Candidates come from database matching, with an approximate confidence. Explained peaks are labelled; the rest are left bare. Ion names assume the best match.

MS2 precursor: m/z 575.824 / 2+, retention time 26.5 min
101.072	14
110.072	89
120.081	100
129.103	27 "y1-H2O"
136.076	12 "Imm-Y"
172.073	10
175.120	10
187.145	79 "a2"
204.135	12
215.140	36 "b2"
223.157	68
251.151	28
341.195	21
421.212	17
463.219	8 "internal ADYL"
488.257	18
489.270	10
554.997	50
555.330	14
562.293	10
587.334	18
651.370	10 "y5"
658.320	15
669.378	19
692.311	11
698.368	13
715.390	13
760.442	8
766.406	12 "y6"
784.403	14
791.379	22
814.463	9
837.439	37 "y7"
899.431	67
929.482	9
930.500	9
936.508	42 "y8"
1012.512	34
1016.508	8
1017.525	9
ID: TLVADYLVEK
How sure: fairly confident
PTMs: none; Elemental formula: C53H87N11O17; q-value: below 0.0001; Measured neutral mass: 1149.633 Da; Stretches of unproven order: T1-L2, Y6-K10

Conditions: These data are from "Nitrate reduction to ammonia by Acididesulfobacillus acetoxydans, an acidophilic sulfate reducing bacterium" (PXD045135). The sample was prepared from Acididesulfobacillus acetoxydans. Recorded for this sample: strain: DSM 29876; material: cells; medium: anoxic basal medium with glycerol and yeast extract; time: mid-exponential phase; treatment: nitrate as electron acceptor (20 mM nitrate). Proteolysis was carried out with trypsin. Instrument: Orbitrap Exploris 480 (fragmentation by HCD).